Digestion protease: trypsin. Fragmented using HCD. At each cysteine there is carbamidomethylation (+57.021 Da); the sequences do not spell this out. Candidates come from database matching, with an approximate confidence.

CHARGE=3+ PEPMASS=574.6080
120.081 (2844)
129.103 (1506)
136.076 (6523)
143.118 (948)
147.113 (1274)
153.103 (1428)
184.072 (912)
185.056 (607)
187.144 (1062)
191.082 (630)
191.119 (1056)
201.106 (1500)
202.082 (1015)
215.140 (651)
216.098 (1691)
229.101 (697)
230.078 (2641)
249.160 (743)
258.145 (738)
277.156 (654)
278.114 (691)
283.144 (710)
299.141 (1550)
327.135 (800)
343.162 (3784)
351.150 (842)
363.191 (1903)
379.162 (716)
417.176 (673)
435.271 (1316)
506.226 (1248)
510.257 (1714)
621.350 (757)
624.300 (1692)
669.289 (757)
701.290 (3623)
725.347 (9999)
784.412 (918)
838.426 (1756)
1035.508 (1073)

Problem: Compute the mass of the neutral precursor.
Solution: 1720.802 Da, where the mass equals 3 times (m/z − 1.00728).

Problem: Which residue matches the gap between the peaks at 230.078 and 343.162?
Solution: Here the gap is 113.084, a match for leucine or isoleucine (L/I) with its residue mass of 113.084.

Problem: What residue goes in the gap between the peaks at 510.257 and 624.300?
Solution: Here the gap is 114.043, a match for asparagine (N) with its residue mass of 114.043.

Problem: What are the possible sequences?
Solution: NDLYYNTITNFSEK - 0.99

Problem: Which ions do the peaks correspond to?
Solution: 725.35: y(6)+; 136.08: imm Y; 343.16: b(3)+; 120.08: imm F; 230.08: b(2)+; 363.19: y(3)+; 838.43: y(7)+; 510.26: y(4)+; 624.30: y(5)+; 216.10: int NT; 299.14: int YY-CO; 129.10: y(1)-H2O+; 147.11: y(1)+; 506.23: b(4)+; 1035.51: y(9)-H2O+; 187.14: int TI-CO; 202.08: a(2)+; 327.14: int YY; 669.29: b(5)+; 249.16: int LY-CO; 258.15: y(2)-H2O+; 379.16: int YNT; 278.11: int YN; 277.16: int LY; 215.14: int TI